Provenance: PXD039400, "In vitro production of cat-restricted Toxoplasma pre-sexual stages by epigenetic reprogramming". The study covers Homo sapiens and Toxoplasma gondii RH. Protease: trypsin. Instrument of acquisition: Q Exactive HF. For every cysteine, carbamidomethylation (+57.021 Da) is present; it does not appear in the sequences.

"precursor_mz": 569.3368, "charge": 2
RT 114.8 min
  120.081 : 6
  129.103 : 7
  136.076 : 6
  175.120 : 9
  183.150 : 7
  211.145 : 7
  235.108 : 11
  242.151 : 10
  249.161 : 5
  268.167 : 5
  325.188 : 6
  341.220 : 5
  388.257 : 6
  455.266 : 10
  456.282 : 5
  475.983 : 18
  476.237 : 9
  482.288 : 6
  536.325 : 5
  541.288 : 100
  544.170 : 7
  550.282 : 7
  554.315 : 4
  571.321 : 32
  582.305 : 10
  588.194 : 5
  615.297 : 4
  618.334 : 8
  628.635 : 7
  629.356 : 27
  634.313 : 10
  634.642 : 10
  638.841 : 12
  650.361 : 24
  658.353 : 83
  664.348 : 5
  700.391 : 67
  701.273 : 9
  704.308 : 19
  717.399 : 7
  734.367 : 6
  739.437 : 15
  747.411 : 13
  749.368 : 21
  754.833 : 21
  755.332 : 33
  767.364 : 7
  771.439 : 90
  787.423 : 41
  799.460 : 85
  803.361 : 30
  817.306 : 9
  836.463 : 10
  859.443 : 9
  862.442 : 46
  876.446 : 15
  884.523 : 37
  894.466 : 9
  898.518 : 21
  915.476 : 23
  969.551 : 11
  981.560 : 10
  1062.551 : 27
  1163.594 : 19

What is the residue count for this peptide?
It contains 11 residues.

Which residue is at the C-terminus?
Arginine (R).

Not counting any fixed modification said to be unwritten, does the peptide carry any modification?
Nope.

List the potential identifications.
1. VGPLLSPLEGR (very strong, 99%)

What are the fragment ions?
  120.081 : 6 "?"
  129.103 : 7 "a2"
  136.076 : 6 "?"
  175.120 : 9 "y1"
  183.150 : 7 "?"
  211.145 : 7 "?"
  235.108 : 11 "?"
  242.151 : 10 "?"
  249.161 : 5 "?"
  268.167 : 5 "internal GPL"
  325.188 : 6 "?"
  341.220 : 5 "?"
  388.257 : 6 "?"
  455.266 : 10 "?"
  456.282 : 5 "?"
  475.983 : 18 "?"
  476.237 : 9 "?"
  482.288 : 6 "y9-H2O++"
  536.325 : 5 "?"
  541.288 : 100 "?"
  544.170 : 7 "?"
  550.282 : 7 "?"
  554.315 : 4 "?"
  571.321 : 32 "y5"
  582.305 : 10 "?"
  588.194 : 5 "?"
  615.297 : 4 "?"
  618.334 : 8 "?"
  628.635 : 7 "?"
  629.356 : 27 "?"
  634.313 : 10 "?"
  634.642 : 10 "?"
  638.841 : 12 "?"
  650.361 : 24 "?"
  658.353 : 83 "y6"
  664.348 : 5 "?"
  700.391 : 67 "?"
  701.273 : 9 "?"
  704.308 : 19 "?"
  717.399 : 7 "?"
  734.367 : 6 "?"
  739.437 : 15 "?"
  747.411 : 13 "?"
  749.368 : 21 "?"
  754.833 : 21 "?"
  755.332 : 33 "?"
  767.364 : 7 "?"
  771.439 : 90 "y7"
  787.423 : 41 "?"
  799.460 : 85 "?"
  803.361 : 30 "?"
  817.306 : 9 "?"
  836.463 : 10 "?"
  859.443 : 9 "?"
  862.442 : 46 "?"
  876.446 : 15 "?"
  884.523 : 37 "y8"
  894.466 : 9 "?"
  898.518 : 21 "?"
  915.476 : 23 "?"
  969.551 : 11 "?"
  981.560 : 10 "?"
  1062.551 : 27 "?"
  1163.594 : 19 "?"

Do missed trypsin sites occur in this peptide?
There are none.

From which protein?
Homeodomain-like domain protein (TGRH88_077150, A0A7J6K371, Toxoplasma gondii), residues 867 to 877.